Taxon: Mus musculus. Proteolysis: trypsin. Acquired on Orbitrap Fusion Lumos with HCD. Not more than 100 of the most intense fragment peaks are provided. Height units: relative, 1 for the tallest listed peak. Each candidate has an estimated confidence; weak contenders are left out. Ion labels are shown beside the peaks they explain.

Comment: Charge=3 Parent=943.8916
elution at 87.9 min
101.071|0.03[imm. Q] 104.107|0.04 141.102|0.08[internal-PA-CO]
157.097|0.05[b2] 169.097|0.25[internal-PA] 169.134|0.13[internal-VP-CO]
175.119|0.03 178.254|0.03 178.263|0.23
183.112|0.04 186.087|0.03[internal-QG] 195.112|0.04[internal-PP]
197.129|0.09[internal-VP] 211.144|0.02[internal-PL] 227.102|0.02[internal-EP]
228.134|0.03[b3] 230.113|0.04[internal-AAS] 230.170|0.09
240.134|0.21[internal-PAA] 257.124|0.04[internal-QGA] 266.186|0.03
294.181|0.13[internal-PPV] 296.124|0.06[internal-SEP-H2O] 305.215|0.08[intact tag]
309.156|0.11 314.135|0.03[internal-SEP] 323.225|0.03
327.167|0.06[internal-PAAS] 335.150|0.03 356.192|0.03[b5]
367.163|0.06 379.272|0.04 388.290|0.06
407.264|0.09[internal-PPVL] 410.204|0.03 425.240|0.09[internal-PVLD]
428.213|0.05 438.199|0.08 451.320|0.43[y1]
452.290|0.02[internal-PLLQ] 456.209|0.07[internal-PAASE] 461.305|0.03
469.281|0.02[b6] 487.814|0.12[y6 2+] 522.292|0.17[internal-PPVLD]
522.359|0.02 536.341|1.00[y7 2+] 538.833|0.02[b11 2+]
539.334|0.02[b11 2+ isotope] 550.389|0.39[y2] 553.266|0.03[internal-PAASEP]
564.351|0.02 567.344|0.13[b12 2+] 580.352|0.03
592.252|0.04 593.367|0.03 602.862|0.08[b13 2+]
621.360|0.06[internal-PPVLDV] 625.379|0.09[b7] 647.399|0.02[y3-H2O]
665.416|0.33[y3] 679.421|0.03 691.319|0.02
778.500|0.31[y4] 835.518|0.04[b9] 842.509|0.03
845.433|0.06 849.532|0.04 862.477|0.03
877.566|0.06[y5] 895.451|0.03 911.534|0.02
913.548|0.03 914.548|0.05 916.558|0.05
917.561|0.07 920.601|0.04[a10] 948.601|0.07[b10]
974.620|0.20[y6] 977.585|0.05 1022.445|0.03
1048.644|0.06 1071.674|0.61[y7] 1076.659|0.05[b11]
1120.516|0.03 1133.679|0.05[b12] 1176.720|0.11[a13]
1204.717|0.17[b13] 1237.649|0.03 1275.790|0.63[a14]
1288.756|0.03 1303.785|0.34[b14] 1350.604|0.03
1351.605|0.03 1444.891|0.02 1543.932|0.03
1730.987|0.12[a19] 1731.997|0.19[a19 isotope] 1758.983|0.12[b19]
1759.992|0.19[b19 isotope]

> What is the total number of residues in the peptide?
A total of 26 residues.

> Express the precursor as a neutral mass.
2828.653 Da; that is (m/z − 1.00728) times 3.

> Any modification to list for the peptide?
Yes (a TMTpro tag on K26).

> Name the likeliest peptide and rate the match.
#1 GVAGALRPLLQGAVPAASEPPVLDVK(tmtpro) 0.99

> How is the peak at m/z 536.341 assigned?
The identity of the m/z 536.341 peak is y7 2+: the last 7 residues (PPVLDVK), charge 2+.

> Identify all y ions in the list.
y1, y2, y3, y4, y5, y6 and y7.

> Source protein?
Cytochrome b-c1 complex subunit Rieske, mitochondrial (Uqcrfs1, Q9CR68), residues 21 to 46.